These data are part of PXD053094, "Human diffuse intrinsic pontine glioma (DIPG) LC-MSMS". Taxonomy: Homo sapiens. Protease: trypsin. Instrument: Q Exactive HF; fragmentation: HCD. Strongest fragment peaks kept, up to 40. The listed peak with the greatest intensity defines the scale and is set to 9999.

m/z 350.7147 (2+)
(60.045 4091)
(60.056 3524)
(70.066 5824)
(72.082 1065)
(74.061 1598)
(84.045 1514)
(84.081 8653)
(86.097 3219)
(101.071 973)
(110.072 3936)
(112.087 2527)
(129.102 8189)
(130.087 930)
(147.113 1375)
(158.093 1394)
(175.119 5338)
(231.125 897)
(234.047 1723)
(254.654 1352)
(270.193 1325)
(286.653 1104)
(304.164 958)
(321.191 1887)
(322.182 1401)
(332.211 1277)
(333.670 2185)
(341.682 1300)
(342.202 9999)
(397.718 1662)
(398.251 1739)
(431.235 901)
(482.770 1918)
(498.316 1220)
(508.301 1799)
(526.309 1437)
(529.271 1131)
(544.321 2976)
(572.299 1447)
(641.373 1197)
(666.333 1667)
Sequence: RLGAGAR
Reliability: very likely
Precursor mass error: +1.2 ppm
Backbone bonds with an ion: 4 of 6
Precursor neutral mass: 699.415 Da
Ion assignments: 86.097 is imm L/I, 112.087 is imm R-NH3, 158.093 is y1-NH3, 175.119 is y1, 254.654 is b6-H2O^2, 270.193 is b2, 342.202 is precursor-NH3^2, 398.251 is b4, 431.235 is y5, 498.316 is a6, 508.301 is b6-H2O, 526.309 is b6, 544.321 is y6